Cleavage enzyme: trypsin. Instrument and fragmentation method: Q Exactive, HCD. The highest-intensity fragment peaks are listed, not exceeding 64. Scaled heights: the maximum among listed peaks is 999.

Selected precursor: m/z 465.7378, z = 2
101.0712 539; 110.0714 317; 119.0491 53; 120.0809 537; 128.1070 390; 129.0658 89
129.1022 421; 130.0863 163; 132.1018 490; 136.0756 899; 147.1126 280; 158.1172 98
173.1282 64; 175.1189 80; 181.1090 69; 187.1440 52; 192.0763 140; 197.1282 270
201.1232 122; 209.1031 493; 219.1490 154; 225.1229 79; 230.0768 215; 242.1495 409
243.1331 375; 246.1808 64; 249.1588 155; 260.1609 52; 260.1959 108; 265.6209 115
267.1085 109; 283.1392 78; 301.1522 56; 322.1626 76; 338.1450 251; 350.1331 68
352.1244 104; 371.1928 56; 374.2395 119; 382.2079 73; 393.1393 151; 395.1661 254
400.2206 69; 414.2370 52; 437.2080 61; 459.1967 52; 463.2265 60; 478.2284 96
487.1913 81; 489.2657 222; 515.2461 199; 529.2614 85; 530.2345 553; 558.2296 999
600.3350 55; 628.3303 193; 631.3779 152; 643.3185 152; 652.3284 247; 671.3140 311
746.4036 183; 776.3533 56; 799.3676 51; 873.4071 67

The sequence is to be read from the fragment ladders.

The neutral mass is 929.461 Da for the 2+ precursor at m/z 465.7378.

b series from the N-terminal end, starting value H+ (1.007):
b2 209.1031: +208.0958 = a mass that would fit A + H
b3 338.1450: +129.0419 = E
b4 395.1661: +57.0211 = G
b5 558.2296: +163.0635 = Y
b6 671.3140: +113.0844 = L/I
b7 799.3676: +128.0536 = Q
Gap from the last b ion to MH+ - H2O: 113.09 = L/I

Partial sequence: (208.0958 Da)EGYLQL. Any L could be I.

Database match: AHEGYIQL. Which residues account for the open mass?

208.0958: AH, 208.096 by calculation
Whole peptide: calculated 929.461 Da, measured 929.461.

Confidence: very strong, 99%
Peak assignments:
132.1018  y1
260.1609  y2
209.1031  b2
338.1450  b3
395.1661  b4
558.2296  b5
671.3140  b6
799.3676  b7
242.1495  y2-18
243.1331  y2-17
181.1090  a2
530.2345  a5
643.3185  a6
350.1331  EGY internal
487.1913  HEGY internal
101.0712  imm. Q
110.0714  imm. H
136.0756  imm. Y